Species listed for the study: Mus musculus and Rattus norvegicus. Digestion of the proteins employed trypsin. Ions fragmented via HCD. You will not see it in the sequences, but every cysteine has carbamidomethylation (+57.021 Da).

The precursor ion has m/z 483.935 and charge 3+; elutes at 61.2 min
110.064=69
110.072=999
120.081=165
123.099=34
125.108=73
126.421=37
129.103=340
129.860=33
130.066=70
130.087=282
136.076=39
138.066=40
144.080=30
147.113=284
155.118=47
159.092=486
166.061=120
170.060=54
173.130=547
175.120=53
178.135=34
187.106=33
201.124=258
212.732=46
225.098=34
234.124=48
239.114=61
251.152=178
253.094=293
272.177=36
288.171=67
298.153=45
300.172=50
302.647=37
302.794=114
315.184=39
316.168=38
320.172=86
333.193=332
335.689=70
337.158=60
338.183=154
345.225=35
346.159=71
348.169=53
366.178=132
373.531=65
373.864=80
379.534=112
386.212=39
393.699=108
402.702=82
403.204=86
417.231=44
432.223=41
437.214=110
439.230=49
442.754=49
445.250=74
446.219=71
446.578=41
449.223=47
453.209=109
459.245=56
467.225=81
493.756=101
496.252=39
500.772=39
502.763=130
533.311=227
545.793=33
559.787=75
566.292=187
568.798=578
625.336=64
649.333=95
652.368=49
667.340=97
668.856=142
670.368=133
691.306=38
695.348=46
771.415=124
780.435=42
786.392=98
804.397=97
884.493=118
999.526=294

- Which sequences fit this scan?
  LSIHDITHSLWK
Match probability: 99%

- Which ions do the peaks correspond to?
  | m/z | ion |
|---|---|
| 110.072 | imm H |
| 568.798 | y_9²⁺ |
| 173.130 | a_2 |
| 159.092 | imm W |
| 129.103 | y_1-H2O |
| 333.193 | y_2 |
| 999.526 | y_8 |
| 253.094 | int(HD) |
| 147.113 | y_1 |
| 130.087 | y_1-NH3 |
| 201.124 | b_2 |
| 533.311 | y_4 |
| 566.292 | b_5 |
| 251.152 | int(IH) |
| 338.183 | int(SIH) |
| 668.856 | y_11²⁺ |
| 670.368 | y_5 |
| 366.178 | int(IHD) |
| 502.763 | b_9²⁺ |
| 771.415 | y_6 |
| 884.493 | y_7 |
| 379.534 | y_9³⁺ |
| 453.209 | int(SIHD) |
| 493.756 | b_9-H2O²⁺ |
| 320.172 | int(SIH-H2O) |
| 467.225 | int(HDIT) |
| 559.787 | y_9-H2O²⁺ |
| 335.689 | y_5²⁺ |
| 625.336 | y_10²⁺ |
| 239.114 | int(TH) |
| 459.245 | b_8²⁺ |
| 300.172 | int(LW) |
| 439.230 | int(ITHS) |
| 442.754 | y_7²⁺ |
| 417.231 | y_10³⁺ |
| 780.435 | b_7 |
| 315.184 | y_2-H2O |
| 386.212 | y_6²⁺ |
| 316.168 | y_2-NH3 |
| 272.177 | int(LW-CO) |
| 225.098 | int(HS) |